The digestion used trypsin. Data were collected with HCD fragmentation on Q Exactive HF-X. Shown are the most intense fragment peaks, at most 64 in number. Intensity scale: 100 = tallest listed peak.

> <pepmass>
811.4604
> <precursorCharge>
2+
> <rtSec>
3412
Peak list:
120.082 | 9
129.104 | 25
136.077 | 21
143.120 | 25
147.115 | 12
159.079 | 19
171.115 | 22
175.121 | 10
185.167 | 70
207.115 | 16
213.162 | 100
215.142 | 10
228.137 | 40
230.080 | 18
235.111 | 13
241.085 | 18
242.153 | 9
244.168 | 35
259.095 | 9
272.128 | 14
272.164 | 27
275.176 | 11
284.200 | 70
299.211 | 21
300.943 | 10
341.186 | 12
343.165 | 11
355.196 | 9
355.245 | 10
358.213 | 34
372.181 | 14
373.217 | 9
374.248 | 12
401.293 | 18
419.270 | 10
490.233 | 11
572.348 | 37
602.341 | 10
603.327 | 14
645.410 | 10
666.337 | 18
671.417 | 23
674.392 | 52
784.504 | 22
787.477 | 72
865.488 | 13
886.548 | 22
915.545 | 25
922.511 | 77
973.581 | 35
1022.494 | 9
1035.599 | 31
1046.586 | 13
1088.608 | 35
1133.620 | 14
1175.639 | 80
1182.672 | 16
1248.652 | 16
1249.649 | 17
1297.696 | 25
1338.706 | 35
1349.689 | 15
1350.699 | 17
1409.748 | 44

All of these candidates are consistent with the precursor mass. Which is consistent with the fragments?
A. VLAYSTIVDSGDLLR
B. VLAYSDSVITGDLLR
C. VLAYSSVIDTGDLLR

B, which is VLAYSDSVITGDLLR.

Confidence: 0.90
Assignments:
m/z 136.077: imm. Y
m/z 159.079: int. TG
m/z 175.121: y1
m/z 185.167: a2
m/z 207.115: int. AY-CO
m/z 213.162: b2
m/z 215.142: int. IT
m/z 235.111: int. AY
m/z 272.164: int. ITG
m/z 284.200: b3
m/z 401.293: y3
m/z 674.392: y6
m/z 787.477: y7
m/z 886.548: y8
m/z 973.581: y9
m/z 1088.608: y10
m/z 1175.639: y11
m/z 1338.706: y12
m/z 1409.748: y13
Likely co-fragmented peptide: AVGVDFIGGYSALVQK (2+), giving y1 147.115, b2 171.115, b3 228.137, y2 275.176, y8 865.488, y9 922.511, y10 1035.599, y11 1182.672, y12 1297.696